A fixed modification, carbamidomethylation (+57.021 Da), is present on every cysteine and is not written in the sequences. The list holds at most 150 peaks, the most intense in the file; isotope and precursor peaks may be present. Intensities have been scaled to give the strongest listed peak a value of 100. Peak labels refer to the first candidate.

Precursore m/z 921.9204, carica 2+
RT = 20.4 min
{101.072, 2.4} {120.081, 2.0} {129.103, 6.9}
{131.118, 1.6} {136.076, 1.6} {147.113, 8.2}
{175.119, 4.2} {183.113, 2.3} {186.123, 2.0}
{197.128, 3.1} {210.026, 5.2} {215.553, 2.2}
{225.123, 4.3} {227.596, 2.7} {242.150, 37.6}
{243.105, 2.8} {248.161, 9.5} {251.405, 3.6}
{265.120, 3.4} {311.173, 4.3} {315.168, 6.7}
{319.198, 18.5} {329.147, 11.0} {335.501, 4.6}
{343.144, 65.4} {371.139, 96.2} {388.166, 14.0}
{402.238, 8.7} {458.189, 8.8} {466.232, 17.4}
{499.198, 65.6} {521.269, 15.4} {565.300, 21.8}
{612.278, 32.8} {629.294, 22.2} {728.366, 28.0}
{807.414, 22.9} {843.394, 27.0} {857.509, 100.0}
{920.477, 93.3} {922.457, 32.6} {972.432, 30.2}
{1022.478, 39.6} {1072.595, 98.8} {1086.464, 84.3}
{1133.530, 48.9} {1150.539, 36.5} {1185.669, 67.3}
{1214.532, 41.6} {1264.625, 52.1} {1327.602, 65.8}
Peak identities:
147.113	y1 +K
248.161	y2 +T
319.198	y3 +A
466.232	y4 +M(ox)
629.294	y5 +Y
728.366	y6 +V
843.394	y7 +D
972.432	y8 +E
1086.464	y9 +N
1327.602	y11 +LQ
388.166	b4
1214.532	b11
129.103	y1-H2O
402.238	y4-CH4SO
565.300	y5-CH4SO
1022.478	y9-CH4SO
1150.539	y10-CH4SO
499.198	b5-NH3
612.278	b6-NH3
458.189	internal NEDV
101.072	imm. Q
136.076	imm. Y
Candidate sequences:
1. CGGLQLQNEDVYM(ox)ATK [0.99]
Molecular formula: C76H123N21O28S2
Theoretical neutral mass: 1841.8288 Da
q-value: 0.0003
Neutral mass: 1841.826 Da
Stretches of unproven order: C1-L4, L6-Q7

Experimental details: The proteins underwent trypsin digestion.